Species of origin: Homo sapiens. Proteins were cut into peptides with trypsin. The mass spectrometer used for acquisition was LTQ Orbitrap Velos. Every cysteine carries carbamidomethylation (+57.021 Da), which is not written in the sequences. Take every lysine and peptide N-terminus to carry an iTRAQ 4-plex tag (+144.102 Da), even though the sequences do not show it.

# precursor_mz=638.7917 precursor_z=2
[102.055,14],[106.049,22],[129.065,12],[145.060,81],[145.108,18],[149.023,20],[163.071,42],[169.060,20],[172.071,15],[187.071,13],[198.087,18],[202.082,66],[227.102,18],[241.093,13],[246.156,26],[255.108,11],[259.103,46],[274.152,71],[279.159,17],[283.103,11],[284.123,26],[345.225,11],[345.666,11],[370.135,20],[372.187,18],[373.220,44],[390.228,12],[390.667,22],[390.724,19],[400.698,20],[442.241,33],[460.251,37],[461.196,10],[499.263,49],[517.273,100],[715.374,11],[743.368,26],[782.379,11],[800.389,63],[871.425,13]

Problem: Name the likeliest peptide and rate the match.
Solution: EVSGPEGAEGGGS
Estimated confidence: 99%

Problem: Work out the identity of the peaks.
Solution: b4 = 517.273, y2-H2O = 145.060, b1 = 274.152, y3-H2O = 202.082, b7 = 800.389, b4-H2O = 499.263, y4-H2O = 259.103, b2 = 373.220, y2 = 163.071, b3 = 460.251, b3-H2O = 442.241, b6 = 743.368, internal GPE = 284.123, a1 = 246.156, y1 = 106.049, internal EG-H2O = 169.060, cleaved tag = 145.108, internal PE = 227.102, internal GGG = 172.071, Imm-E = 102.055, internal EG = 187.071, b8 = 871.425, internal GA = 129.065, b7-H2O = 782.379, a2 = 345.225, a6 = 715.374

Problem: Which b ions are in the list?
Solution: b1, b2, b3, b4, b6, b7 and b8.